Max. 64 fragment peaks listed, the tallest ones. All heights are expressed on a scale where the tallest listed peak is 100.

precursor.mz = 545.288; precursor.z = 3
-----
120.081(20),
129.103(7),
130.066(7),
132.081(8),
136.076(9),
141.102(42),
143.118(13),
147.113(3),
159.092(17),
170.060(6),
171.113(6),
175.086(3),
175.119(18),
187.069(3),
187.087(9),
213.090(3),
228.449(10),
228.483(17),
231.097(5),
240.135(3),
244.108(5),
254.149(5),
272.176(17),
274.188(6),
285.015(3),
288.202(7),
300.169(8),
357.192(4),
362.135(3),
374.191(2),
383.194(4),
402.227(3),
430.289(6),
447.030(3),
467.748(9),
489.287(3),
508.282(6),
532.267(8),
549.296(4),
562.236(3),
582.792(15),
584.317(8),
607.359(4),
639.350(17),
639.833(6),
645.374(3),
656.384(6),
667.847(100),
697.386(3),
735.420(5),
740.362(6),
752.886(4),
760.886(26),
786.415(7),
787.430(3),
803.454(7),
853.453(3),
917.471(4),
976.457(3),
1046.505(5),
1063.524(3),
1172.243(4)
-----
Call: LWGLTEMFPERVR
Certainty: almost certain, 99%
Mods: none
Formula: C75H116N20O19S
Calculated mass: 1632.8446 Da
Explained intensity: 57%
Bond coverage: 11 of 12
Precursor neutral mass: 1632.842 Da
Residues the ladder does not order: P9-E10
Explained peaks:
y1	175.119
y2	274.188
y3	430.289
y5	656.384
y6	803.454
y6++	402.227
y7++	467.748
y8	1063.524
y8++	532.267
y9++	582.792
y11++	667.847
y12++	760.886
b2	300.169
b3	357.192
y6-NH3	786.415
y7-NH3	917.471
y8-NH3	1046.505
a2	272.176
int GL-CO	143.118
int GL	171.113
int TE	231.097
int WG	244.108
int TEM	362.135
imm. F	120.081
imm. W	159.092

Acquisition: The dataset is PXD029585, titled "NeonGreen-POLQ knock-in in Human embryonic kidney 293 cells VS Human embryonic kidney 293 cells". Sample source (organism): Homo sapiens. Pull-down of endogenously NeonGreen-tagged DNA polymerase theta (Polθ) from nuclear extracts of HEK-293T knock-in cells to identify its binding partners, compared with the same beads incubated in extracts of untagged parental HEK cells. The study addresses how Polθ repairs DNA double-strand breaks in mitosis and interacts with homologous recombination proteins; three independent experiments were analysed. The sample: strain: HEK-293T; material: nuclear extract; extract: mNeonGreen-Trap immunoprecipitation. The proteins underwent trypsin digestion. Data were collected with HCD fragmentation on Orbitrap Exploris 480.